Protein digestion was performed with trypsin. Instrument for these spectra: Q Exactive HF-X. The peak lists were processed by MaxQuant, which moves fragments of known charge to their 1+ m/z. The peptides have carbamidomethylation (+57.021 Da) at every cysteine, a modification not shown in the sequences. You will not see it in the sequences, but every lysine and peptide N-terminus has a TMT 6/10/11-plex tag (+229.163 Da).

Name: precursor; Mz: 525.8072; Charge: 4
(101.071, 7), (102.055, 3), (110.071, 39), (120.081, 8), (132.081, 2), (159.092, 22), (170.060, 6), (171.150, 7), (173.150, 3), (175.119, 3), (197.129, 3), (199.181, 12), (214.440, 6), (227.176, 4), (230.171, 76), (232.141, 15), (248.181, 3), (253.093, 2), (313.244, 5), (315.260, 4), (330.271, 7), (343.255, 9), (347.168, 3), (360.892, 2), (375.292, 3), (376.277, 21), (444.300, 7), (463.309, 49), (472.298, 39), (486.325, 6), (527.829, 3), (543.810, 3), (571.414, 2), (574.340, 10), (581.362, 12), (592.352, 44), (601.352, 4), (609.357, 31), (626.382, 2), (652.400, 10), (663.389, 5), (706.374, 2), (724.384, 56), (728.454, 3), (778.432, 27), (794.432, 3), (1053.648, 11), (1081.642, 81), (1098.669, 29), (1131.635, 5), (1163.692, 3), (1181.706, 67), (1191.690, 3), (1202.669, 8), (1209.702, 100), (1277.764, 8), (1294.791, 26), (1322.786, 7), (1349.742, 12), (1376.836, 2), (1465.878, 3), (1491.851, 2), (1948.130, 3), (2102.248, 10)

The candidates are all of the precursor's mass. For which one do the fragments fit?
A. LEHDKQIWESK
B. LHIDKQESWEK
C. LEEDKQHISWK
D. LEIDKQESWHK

A.

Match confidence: 99%
Fragment ions:
mz,ion
101.071,Q immonium
102.055,E immonium
110.071,H immonium
159.092,W immonium
230.171,tag ion
253.093,int(HD)
315.260,a1
343.255,b1
376.277,y1
444.300,a2
463.309,y2
472.298,b2
486.325,int(KQ)
574.340,y3-H2O
581.362,a3
592.352,y3
601.352,int(DKQ)
609.357,b3
706.374,b4-H2O
724.384,b4
778.432,y4
1053.648,a5
1081.642,b5
1181.706,a6
1191.690,b6-H2O
1209.702,b6
1294.791,a7
1322.786,b7
1376.836,y7
1491.851,y8